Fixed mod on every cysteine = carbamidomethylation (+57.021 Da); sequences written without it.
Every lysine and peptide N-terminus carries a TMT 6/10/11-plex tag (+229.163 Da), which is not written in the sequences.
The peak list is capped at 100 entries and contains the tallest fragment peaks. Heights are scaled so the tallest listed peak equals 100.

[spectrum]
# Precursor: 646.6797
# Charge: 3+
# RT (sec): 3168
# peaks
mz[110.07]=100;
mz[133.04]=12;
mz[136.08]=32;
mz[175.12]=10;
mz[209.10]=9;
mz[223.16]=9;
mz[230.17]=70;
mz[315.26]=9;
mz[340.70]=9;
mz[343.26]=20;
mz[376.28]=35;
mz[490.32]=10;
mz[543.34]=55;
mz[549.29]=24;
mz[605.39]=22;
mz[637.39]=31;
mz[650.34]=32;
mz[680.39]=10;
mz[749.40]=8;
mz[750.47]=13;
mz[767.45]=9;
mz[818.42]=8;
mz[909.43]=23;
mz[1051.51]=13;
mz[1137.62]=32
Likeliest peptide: GFDTVCAAHIFNK, almost certain
Mods: only the fixed ones; Molecular formula: C82[13C]8H138N20[15N]2O23S; Monoisotopic mass: 1937.0235 Da; Error: -3.2 ppm; Explained intensity: 63%; Backbone bonds with an ion: 9 of 12; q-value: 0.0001; Protein's organism: Danio rerio; Neutral mass: 1937.017 Da; Order not shown by the fragments: G1-D3
Peak assignments: 376.28 y1; 490.32 y2; 637.39 y3; 750.47 y4; 549.29 b3; 650.34 b4; 749.40 b5; 909.43 b6; 1051.51 b8; 209.10 internal AH; 110.07 immonium H; 133.04 immonium C(cam); 230.17 cleaved tag

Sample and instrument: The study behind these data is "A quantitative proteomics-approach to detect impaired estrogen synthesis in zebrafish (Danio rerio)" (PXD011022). Material from Danio rerio was analysed. The sample: material: testis; time: 21 days exposure. Cleavage enzyme: trypsin. Instrument = Q Exactive.